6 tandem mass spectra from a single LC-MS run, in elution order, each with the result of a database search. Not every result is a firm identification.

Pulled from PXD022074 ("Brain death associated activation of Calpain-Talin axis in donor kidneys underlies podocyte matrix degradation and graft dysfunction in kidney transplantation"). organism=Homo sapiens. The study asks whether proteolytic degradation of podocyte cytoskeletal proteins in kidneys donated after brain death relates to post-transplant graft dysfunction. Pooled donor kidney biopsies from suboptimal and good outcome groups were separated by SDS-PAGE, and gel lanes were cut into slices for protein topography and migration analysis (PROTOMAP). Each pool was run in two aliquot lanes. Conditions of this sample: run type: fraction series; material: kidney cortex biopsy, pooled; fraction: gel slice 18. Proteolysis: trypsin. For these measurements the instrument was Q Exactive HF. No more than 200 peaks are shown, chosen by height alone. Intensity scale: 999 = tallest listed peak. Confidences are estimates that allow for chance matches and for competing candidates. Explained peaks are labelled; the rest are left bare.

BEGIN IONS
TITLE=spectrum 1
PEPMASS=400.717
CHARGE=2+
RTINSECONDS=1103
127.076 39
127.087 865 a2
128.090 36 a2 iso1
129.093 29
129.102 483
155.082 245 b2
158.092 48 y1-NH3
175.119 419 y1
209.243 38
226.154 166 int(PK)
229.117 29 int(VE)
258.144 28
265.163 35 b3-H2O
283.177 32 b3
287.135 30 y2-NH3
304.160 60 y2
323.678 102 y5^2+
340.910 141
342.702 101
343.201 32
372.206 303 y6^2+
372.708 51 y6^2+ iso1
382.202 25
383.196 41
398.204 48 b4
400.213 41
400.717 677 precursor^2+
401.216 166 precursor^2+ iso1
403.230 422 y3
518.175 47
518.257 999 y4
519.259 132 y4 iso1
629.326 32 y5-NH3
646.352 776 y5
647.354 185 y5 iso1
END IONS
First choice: GPKDVER
Probability: 0.99
Share of listed intensity explained: 85% | Bond coverage: 6 of 6

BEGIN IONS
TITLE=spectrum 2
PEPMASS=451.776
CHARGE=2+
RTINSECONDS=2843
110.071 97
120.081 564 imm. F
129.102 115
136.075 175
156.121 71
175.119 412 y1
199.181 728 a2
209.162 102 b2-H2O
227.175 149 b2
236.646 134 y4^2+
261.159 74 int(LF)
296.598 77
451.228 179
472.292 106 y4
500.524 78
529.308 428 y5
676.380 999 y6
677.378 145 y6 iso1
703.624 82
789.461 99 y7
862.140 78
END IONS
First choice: LLFGPTVR
Probability: 0.99
Share of listed intensity explained: 81% | Bond coverage: 5 of 7

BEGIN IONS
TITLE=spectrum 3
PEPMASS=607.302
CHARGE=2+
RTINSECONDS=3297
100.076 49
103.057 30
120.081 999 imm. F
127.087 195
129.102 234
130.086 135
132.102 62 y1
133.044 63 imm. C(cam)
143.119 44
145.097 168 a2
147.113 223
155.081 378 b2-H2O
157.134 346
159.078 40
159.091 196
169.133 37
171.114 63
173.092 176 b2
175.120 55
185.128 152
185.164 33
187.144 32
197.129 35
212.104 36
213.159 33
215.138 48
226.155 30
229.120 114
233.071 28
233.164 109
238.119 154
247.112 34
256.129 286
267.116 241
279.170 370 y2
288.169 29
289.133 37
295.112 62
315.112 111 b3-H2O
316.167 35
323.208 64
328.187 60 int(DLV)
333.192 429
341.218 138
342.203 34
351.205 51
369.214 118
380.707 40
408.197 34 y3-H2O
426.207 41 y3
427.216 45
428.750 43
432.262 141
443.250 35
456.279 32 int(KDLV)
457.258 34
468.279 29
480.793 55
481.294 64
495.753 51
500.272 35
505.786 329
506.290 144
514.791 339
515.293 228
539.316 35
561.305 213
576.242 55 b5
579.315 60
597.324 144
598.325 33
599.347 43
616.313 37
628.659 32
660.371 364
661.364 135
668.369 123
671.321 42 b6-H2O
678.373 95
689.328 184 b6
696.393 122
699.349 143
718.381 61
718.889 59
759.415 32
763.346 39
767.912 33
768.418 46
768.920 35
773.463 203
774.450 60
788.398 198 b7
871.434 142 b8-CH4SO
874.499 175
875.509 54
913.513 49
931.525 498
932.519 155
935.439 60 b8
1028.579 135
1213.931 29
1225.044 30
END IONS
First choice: ATC[+57.0215]KDLVM[+15.9949]FI
Probability: 0.99
Share of listed intensity explained: 26% | Bond coverage: 6 of 9
Another precursor seems to contribute: LAPGTIVEVWK/2 at m/z 606.85, with 147.11 [y1], 185.13 [b2], 333.19 [y2], 432.26 [y3], 561.31 [y4], 660.37 [y5], 874.50 [y7], 931.53 [y8], 1028.58 [y9]

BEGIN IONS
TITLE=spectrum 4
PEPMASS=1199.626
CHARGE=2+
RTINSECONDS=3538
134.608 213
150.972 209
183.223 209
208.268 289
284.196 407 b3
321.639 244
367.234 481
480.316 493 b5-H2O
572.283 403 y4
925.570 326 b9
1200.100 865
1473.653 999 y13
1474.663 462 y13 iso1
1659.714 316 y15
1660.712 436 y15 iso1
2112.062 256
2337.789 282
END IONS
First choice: GLILTLKGEPGGQTQAFDFYSR
Probability: 0.60

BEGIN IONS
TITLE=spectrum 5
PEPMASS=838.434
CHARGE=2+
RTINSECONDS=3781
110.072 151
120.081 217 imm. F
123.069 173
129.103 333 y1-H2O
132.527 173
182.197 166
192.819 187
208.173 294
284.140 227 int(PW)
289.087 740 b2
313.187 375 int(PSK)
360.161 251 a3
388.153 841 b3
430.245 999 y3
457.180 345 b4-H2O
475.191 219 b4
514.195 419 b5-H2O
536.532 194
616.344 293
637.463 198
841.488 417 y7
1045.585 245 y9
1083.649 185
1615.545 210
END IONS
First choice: [+42.0106]-MDVSGVGFPSKVPWK
Probability: 0.90
Share of listed intensity explained: 72% | Bond coverage: 6 of 14

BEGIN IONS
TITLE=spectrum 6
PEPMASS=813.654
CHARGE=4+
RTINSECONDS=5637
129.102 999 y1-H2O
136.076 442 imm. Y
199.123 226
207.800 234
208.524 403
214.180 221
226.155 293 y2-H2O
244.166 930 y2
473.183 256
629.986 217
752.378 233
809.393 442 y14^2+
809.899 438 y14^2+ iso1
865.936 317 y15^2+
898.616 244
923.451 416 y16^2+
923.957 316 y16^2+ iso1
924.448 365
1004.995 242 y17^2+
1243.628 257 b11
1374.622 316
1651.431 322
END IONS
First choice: VKVWTSGQVEEYDLDADDINSRVEMKPK
Probability: 0.60